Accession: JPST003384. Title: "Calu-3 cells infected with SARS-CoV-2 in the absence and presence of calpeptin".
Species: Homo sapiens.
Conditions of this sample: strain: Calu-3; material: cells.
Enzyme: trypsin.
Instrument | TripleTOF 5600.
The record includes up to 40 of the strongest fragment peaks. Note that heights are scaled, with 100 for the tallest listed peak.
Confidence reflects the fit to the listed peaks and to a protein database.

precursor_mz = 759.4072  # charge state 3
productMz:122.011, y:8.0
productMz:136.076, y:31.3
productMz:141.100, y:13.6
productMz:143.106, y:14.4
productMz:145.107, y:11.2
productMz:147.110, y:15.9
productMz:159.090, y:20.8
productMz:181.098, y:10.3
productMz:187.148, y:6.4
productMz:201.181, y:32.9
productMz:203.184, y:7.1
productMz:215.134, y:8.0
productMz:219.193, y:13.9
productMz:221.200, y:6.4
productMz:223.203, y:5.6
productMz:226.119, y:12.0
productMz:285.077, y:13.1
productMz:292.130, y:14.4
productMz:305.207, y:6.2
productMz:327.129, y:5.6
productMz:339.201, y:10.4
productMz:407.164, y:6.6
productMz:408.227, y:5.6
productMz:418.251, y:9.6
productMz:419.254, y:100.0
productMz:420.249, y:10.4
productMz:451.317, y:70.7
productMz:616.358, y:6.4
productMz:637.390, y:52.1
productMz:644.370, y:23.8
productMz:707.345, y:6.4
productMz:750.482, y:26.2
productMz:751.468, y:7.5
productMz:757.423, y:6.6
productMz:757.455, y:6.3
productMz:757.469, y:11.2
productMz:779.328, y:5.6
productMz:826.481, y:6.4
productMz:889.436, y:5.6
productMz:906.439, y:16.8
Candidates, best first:
1. (itraq8)-NPQLC(mmts)YQDTILWK(itraq8) (0.99)
PTMs: an iTRAQ 8-plex tag on the N-terminus, methylthio (MMTS) blocking on C5 and an iTRAQ 8-plex tag on K13 | Calculated mass: 2275.1955 Da | Precursor error: +1.9 ppm | Backbone bonds with an ion: 7 of 12 | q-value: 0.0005 | From protein: Receptor tyrosine-protein kinase erbB-2 (ERBB2, P04626) | Taxon: Homo sapiens | Precursor neutral mass: 2275.200 Da
Peak labels:
mz,ion
136.076,Y immonium
159.090,W immonium
226.119,PQ internal
292.130,YQ internal
339.201,PQL internal
419.254,b1
451.317,y1
637.390,y2
644.370,b3
750.482,y3
757.455,b4
889.436,b5-17
906.439,b5